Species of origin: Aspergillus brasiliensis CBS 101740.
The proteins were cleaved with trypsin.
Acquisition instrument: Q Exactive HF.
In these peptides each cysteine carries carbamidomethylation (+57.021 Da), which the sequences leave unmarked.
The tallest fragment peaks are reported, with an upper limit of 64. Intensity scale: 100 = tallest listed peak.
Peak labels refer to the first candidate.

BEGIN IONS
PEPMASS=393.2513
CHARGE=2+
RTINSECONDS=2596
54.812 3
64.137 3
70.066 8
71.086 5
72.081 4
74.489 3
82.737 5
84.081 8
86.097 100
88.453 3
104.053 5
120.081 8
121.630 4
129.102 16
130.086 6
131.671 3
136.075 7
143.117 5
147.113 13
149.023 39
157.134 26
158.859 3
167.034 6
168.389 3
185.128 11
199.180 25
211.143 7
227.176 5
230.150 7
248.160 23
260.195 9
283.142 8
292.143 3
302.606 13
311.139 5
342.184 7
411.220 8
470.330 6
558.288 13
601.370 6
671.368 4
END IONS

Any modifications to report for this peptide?
No, nothing to report.

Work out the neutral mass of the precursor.
M = (m/z − 1.00728) × 2 = 784.488 Da.

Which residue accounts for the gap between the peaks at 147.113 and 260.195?
The match is leucine or isoleucine (L/I): gap 113.082, residue mass 113.084.

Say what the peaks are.
147.11 y1 +K | 260.20 y2 +I | 470.33 y4 +PI | 601.37 y5 +M | 185.13 b2 +AI | 129.10 y1-H2O | 130.09 y1-NH3 | 157.13 a2 | 199.18 internal II-CO | 211.14 internal PI | 227.18 internal II | 342.18 internal IMP | 70.07 imm. P | 84.08 imm. K-NH3 | 86.10 imm. L/I | 104.05 imm. M

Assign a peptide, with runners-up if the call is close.
AIMPIIK [very likely, 90%]

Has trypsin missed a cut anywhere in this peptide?
No, none.

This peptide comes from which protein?
RNA helicase (ASPBRDRAFT_378472, A0A1L9UVV3), residues 55 to 61.

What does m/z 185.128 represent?
The signal at m/z 185.128 corresponds to b2, namely the first 2 residues (AI), charge 1+.

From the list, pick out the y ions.
y1, y2, y4 and y5.